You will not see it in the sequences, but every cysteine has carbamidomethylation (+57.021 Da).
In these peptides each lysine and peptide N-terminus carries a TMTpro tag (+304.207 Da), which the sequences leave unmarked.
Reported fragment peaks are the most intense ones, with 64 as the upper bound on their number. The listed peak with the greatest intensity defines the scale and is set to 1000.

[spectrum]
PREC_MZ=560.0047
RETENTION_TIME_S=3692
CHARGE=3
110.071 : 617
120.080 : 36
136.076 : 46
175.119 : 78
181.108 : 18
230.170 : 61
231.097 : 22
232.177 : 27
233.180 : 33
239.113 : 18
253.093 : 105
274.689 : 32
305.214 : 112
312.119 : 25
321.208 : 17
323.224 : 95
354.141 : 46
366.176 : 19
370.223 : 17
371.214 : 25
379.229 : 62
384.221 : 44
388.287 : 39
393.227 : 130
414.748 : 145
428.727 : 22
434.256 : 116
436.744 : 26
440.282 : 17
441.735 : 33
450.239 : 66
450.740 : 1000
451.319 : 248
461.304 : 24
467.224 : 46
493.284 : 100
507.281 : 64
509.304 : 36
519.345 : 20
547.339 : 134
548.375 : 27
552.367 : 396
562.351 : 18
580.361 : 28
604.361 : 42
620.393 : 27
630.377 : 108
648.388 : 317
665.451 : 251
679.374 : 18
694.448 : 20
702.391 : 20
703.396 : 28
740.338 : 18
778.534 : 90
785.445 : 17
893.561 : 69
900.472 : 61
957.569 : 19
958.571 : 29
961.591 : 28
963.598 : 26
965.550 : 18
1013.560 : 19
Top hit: ELTHDIITK (prob. 0.99)
Calculated mass: 1676.9958 Da | Cleavages seen: 8 of 8 | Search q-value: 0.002 | Protein: Alpha-1-antitrypsin (SERPINA1, P01009) | Taxon: Homo sapiens | Order not shown by the fragments: none
What each peak is: 451.319 y1+, 552.367 y2+, 665.451 y3+, 778.534 y4+, 893.561 y5+, 434.256 b1+, 547.339 b2+, 648.388 b3+, 785.445 b4+, 393.227 b4++, 900.472 b5+, 450.740 b5++, 1013.560 b6+, 507.281 b6++, 630.377 b3-H2O+, 384.221 b4-H2O++, 441.735 b5-H2O++, 519.345 a2+, 620.393 a3+, 239.113 int(TH), 253.093 int(HD), 354.141 int(THD), 366.176 int(HDI), 467.224 int(LTHD), 110.071 immonium H, 305.214 intact tag

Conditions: The origin of the sample is Homo sapiens. The proteins had been digested by trypsin. The instrument was Orbitrap Exploris 480, and the fragmentation method was HCD.